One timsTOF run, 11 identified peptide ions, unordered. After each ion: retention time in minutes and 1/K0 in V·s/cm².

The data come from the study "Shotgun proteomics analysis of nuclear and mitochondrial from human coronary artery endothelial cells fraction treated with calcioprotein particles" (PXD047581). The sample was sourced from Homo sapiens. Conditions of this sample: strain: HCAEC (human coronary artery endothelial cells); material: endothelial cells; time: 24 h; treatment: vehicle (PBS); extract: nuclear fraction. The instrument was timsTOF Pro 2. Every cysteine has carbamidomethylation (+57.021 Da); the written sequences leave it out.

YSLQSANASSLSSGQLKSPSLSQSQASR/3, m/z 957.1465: 26.8 min, 1/K0 1.016
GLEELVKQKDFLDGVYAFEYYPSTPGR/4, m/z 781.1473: 48.4 min, 1/K0 1.003
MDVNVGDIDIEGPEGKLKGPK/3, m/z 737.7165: 32.3 min, 1/K0 0.932
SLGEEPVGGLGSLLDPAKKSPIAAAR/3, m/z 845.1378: 40.0 min, 1/K0 1.001
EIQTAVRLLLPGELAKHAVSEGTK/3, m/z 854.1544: 37.2 min, 1/K0 1.125
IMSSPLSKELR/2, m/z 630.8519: 19.7 min, 1/K0 0.992
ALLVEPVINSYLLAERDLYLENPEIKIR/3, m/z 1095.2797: 51.4 min, 1/K0 1.269
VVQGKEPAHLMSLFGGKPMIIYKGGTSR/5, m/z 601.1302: 33.2 min, 1/K0 0.926
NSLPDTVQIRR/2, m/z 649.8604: 16.5 min, 1/K0 0.939
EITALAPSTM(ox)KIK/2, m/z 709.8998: 18.3 min, 1/K0 1.038
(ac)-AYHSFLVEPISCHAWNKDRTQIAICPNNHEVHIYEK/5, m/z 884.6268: 36.4 min, 1/K0 1.063